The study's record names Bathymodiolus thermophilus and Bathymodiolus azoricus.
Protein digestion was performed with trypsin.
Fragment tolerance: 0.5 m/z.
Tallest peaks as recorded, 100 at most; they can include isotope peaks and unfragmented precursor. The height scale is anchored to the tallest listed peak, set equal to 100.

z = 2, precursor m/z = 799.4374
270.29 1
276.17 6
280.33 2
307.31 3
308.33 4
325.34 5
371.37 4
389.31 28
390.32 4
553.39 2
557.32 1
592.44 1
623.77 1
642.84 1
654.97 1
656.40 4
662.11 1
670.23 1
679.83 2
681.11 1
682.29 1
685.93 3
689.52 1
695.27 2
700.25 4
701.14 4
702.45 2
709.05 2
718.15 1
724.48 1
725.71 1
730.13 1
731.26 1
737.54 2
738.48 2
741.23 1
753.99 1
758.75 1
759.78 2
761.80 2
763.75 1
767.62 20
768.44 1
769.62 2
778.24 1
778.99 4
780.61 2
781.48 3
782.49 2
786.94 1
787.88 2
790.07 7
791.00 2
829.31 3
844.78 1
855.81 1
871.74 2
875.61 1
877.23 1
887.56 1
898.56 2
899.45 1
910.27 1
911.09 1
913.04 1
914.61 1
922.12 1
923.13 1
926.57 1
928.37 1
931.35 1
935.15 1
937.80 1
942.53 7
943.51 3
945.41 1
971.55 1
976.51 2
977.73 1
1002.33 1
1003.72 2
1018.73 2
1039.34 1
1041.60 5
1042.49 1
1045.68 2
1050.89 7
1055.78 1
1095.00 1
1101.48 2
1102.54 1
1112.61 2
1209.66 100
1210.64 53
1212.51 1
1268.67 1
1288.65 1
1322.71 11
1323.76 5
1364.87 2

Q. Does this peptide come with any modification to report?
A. Yes, it carries oxidation on M1.

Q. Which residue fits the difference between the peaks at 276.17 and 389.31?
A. A difference of 113.14 is observed; it matches leucine or isoleucine (L/I), residue mass 113.08.

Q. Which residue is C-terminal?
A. Lysine [K].

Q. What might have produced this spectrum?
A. M(+15.99)KIPAVLEFYGVSK
P(correct): 99%

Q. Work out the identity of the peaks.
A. 700.25 [y6], 829.31 [y7], 942.53 [y8], 1041.60 [y9], 1209.66 [y11], 1322.71 [y12], 276.17 [b2], 389.31 [b3], 656.40 [b6], 1045.68 [b9], 1364.87 [b12], 371.37 [b3-18], 943.51 [y8+i], 1042.49 [y9+i], 1210.64 [y11+i], 1323.76 [y12+i]